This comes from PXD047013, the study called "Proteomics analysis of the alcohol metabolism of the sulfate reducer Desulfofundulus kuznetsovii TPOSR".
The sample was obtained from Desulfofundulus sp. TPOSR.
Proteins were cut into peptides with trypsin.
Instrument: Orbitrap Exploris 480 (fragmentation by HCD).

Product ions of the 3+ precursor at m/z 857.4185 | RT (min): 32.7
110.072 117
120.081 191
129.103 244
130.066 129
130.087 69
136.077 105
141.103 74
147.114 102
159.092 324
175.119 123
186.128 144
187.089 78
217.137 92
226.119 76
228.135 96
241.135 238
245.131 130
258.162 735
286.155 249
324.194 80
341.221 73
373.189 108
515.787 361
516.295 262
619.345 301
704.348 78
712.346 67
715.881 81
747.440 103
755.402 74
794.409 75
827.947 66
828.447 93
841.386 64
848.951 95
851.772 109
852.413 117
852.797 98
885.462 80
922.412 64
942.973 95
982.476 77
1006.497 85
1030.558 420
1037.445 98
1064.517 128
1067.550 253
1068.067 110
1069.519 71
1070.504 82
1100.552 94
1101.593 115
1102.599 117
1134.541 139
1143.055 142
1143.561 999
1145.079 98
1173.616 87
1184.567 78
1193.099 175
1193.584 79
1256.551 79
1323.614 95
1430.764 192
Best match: WVSADELDKYDFAPADKPFVEK
How sure: fairly confident, 90%
Calculated monoisotopic mass: 2569.2377 Da | Mass error: -1.6 ppm | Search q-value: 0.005 | Protein match: 8-oxo-dGTP diphosphatase (SAMN02745219_00396, A0A1M6BD34) | Order not fixed by the main ion series: W1-V2, A4-D5, E6-F12, P14-D16, P18-E21
Marked peaks: a2 at 258.162 | y9 at 1030.558 | y9^2 at 515.787 | imm. W at 159.092 | y5 at 619.345 | b2 at 286.155 | y1-18 at 129.103 | imm. F at 120.081 | y20^2 at 1143.055 | y20-17^2 at 1134.541 | y2-17^2 at 130.066 | y10 M+1 at 1102.599 | y10 at 1101.593 | b3 at 373.189 | imm. Y at 136.077 | y6 at 747.440 | y1 at 147.114 | y17^2 at 1006.497 | y1-17 at 130.087